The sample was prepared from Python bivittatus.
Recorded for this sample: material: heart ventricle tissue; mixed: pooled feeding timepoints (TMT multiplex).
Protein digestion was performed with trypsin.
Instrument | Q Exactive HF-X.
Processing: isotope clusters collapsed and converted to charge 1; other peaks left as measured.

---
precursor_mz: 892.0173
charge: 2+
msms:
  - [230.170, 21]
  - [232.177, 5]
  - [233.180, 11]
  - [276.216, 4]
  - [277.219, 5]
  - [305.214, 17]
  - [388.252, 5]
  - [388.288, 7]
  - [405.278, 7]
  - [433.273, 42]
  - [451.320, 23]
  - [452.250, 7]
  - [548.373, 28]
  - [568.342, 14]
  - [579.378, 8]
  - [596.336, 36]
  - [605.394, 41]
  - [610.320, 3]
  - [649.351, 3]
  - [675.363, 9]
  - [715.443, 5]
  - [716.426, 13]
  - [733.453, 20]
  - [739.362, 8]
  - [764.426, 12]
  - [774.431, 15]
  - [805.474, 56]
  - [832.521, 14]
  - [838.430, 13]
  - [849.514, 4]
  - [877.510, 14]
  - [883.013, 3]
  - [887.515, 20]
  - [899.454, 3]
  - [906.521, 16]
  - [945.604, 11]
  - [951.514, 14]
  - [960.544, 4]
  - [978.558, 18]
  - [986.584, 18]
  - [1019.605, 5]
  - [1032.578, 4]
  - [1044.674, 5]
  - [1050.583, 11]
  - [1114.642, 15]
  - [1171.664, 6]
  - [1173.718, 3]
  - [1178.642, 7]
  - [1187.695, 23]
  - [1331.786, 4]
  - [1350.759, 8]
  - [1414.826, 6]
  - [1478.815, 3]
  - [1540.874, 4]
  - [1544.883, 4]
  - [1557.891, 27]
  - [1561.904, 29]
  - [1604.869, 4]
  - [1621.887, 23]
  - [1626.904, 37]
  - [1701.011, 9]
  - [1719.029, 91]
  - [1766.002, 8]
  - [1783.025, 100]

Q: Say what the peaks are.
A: y1 451.320; y2 548.373; y3 605.394; y4 733.453; y5 832.521; y6 945.604; y7 1044.674; y8 1173.718; y10 1331.786; b1 452.250; b3 610.320; b4 739.362; b5 838.430; b6 951.514; b7 1050.583; b8 1178.642; y4-18 715.443; y4-17 716.426; b4-64 675.363; b5-64 774.431; b6-64 887.515; b7-64 986.584; b7-18 1032.578; b8-64 1114.642; b9-64 1171.664; prec-18^2+ 883.013; prec 1783.025; cleaved tag 305.214

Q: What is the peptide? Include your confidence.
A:
- (+304.21)-M(+15.99)GTEVLVQGPK(+304.21)	99%